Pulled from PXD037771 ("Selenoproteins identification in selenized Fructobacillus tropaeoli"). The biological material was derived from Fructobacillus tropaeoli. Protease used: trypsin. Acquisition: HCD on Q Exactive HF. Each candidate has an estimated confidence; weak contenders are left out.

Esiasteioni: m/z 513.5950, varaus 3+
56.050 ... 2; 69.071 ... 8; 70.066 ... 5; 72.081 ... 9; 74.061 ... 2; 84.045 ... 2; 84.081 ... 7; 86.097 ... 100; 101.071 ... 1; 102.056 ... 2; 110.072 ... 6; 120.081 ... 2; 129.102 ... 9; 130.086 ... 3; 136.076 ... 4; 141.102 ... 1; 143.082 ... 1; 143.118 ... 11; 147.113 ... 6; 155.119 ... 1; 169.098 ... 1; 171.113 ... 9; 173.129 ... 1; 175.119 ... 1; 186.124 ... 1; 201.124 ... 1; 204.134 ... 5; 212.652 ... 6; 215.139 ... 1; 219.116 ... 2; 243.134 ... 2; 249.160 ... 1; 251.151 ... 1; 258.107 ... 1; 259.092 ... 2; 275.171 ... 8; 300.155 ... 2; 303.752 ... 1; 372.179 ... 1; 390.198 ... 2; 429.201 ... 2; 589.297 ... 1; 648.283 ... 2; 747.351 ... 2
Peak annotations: 147.113: y1, 74.061: y1²⁺, 204.134: y2, 275.171: y3, 390.198: y4, 648.283: y6, 747.351: y7, 171.113: b2, 129.102: y1-H2O, 130.086: y1-NH3, 186.124: y2-H2O, 143.118: a2, 215.139: int(IE-CO), 243.134: int(IE), 251.151: int(LH), 259.092: int(EE), 300.155: int(GIE), 372.179: int(IEE), 429.201: int(GIEE), 72.081: imm. V, 84.045: imm. E-H2O, 84.081: imm. K-NH3, 86.097: imm. L/I, 102.056: imm. E, 110.072: imm. H
Sequence: IGIEELHVEEDAGK, 0.99
Modified residues: none; Elemental formula: C66H107N17O25; Calculated monoisotopic mass: 1537.7624 Da; Share of listed intensity explained: 83%; Bond coverage: 7 of 13; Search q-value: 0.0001